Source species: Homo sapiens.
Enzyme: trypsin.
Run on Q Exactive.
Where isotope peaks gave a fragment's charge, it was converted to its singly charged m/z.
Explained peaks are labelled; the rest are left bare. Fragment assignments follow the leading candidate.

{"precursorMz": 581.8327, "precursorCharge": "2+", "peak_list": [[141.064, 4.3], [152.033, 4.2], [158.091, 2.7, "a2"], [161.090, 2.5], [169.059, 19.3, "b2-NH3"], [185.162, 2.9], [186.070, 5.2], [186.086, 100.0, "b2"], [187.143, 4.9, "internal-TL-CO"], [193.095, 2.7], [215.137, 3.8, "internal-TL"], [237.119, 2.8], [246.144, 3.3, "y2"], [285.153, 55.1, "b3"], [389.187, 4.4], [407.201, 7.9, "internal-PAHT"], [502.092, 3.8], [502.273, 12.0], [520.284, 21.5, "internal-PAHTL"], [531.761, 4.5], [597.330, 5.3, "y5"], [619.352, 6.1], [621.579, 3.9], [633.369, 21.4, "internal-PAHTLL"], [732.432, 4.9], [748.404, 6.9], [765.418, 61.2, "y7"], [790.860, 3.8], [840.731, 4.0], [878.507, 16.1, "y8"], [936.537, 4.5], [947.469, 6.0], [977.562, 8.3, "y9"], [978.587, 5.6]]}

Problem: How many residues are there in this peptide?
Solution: It contains 11 residues.

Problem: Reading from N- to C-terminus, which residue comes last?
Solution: Asparagine, symbol N.

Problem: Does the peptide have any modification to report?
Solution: No, none to report.

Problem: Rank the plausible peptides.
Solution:
1) GQVLPAHTLLN (99%)

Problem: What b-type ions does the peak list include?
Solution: b2 and b3.

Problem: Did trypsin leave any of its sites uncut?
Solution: Missed sites: 0.